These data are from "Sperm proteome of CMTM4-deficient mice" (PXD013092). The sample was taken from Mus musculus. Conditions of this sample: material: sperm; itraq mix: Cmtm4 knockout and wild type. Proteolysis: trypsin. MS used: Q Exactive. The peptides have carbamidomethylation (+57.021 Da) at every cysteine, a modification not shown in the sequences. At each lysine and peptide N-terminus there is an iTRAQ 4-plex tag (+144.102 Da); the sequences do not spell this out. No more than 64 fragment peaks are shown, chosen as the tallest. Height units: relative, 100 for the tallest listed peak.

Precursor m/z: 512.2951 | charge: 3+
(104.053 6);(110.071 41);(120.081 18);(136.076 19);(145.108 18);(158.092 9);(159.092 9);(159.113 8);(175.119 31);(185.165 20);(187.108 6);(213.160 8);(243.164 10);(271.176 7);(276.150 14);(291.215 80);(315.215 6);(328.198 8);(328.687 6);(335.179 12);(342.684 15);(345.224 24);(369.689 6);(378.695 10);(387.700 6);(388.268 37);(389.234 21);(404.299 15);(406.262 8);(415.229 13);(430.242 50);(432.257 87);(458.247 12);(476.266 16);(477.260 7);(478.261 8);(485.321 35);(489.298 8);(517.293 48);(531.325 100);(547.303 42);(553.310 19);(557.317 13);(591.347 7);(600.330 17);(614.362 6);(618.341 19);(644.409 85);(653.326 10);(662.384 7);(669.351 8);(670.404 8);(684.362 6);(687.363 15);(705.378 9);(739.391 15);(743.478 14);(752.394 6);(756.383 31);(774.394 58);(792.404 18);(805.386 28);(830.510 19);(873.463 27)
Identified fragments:
104.053 imm M
145.108 tag ion
158.092 y1-NH3
159.113 internal SV-CO
175.119 y1
185.165 internal VL-CO
187.108 internal SV
213.160 internal VL
271.176 y2-NH3
276.150 b1
328.198 y3-NH3
345.224 y3
389.234 b2
415.229 y4-NH3
432.257 y4
489.298 a3
517.293 b3
531.325 y5
600.330 b4-H2O
618.341 b4
644.409 y6
687.363 b5-H2O
705.378 b5
743.478 y7
774.394 b6-H2O
792.404 b6
830.510 y8
873.463 b7-H2O
Rank 1: MLQTSSVLVSGLR (0.99)
Formula: C63[13C]3H119N18[15N]O20S
Calculated mass: 1533.8670 Da
Bond coverage: 11 of 12
Protein's organism: Mus musculus
Measured neutral mass: 1533.863 Da